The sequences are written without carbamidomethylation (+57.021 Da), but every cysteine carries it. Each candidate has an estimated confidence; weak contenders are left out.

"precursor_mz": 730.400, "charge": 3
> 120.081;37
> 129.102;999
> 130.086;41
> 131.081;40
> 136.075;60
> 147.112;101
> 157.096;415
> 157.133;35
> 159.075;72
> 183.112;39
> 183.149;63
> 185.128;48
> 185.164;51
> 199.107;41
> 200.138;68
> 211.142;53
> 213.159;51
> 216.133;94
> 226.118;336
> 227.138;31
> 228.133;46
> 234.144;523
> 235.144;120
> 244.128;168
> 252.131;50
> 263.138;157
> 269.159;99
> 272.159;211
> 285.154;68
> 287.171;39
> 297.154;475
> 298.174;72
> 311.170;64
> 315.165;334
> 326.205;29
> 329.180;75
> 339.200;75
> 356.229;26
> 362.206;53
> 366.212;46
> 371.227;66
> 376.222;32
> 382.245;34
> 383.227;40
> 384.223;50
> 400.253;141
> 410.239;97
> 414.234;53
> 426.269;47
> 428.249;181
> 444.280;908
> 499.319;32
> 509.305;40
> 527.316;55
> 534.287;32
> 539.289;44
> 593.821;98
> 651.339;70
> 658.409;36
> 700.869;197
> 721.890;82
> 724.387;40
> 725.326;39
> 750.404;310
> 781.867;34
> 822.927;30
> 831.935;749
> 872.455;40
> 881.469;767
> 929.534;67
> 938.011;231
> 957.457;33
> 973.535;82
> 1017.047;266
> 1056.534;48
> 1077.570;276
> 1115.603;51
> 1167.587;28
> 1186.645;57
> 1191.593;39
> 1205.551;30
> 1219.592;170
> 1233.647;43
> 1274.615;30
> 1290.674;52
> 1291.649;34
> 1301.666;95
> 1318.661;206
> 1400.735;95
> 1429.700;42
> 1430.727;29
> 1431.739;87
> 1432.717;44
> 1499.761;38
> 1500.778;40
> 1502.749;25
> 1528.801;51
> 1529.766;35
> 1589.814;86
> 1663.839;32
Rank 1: GVSAIVYVVDAADRDTIPISK
Confidence: 99%
Alternative assignments: none in contention
Modifications: none | Chemical formula: C97H161N25O32 | Explained intensity: 78% | Backbone bonds with an ion: 15 of 20 | From protein: Uncharacterized protein (AXG93_3384s1090, A0A176WH58) | Residues: 134-154 | Neutral mass: 2188.178 Da | Residues the ladder does not order: G1-V2, A12-D13, R14-D15, T16-I17, P18-I19
Peak annotations: a2 129.102, y4 444.280, y16++ 881.469, y15++ 831.935, y2 234.144, b4-H2O 297.154, b2 157.096, b3-H2O 226.118, b4 315.165, y14++ 750.404, y19++ 1017.047, y17++ 938.011, internal-SAI 272.159, y13++ 700.869, b5 428.249, b3 244.128, internal-VY 263.138, a5 400.253, internal-VY-CO 235.144, y1 147.112, y11++ 593.821, b5-H2O 410.239, y13 1400.735, y12 1301.666, a3 216.133, y18++ 973.535, internal-PIS 298.174, internal-SA 159.075, y12++ 651.339, y8 929.534, internal-VSAI 371.227, internal-IP-CO 183.149, immonium Y 136.075, y11 1186.645, b6 527.316, internal-VYV 362.206, internal-IP 211.142, y10 1115.603, internal-IV-CO 185.164, internal-IV 213.159, internal-AI 185.128, y4-H2O 426.269, y1-NH3 130.086, b6-H2O 509.305, internal-SA-CO 131.081, y16-H2O++ 872.455, precursor-H2O+++ 724.387, a4 287.171, y6 658.409, internal-AI-CO 157.133, a6 499.319, internal-IVY 376.222, y15-H2O++ 822.927

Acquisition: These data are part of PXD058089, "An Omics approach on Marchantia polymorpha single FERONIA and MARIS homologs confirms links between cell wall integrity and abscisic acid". The analysed material came from Marchantia polymorpha. The sample: run type: fraction series; material: thallus with rhizoids; pooled conditions: Tak-1, Tak-2, Mpfer-1, Mpmri-1; extract: strong cation exchange fractionation; fraction: SCX fraction 8. The protease used was trypsin. Instrument: Q Exactive Plus, HCD.